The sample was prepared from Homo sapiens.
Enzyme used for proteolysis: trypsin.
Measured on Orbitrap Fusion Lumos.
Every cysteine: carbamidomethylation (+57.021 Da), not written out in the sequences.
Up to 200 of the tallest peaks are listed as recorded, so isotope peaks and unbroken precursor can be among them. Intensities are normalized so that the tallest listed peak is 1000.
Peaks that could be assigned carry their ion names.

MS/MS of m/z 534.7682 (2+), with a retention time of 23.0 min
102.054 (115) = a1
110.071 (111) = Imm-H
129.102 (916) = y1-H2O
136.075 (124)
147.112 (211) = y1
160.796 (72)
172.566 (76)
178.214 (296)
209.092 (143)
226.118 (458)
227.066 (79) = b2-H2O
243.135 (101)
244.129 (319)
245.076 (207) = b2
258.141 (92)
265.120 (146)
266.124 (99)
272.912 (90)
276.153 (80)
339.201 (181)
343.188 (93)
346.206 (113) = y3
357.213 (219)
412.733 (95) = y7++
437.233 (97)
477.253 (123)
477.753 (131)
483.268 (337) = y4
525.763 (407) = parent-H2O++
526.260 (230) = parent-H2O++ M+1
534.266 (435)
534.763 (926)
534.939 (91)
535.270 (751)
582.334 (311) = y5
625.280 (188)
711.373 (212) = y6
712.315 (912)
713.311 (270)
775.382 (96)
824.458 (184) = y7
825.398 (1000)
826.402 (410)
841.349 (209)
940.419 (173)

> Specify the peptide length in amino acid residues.
It contains 9 residues.

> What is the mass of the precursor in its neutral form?
The calculation (m/z − 1.00728) × 2 returns 1067.522 Da.

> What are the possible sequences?
EDLEVHQAK
Match confidence: 99%
Competing matches: n/a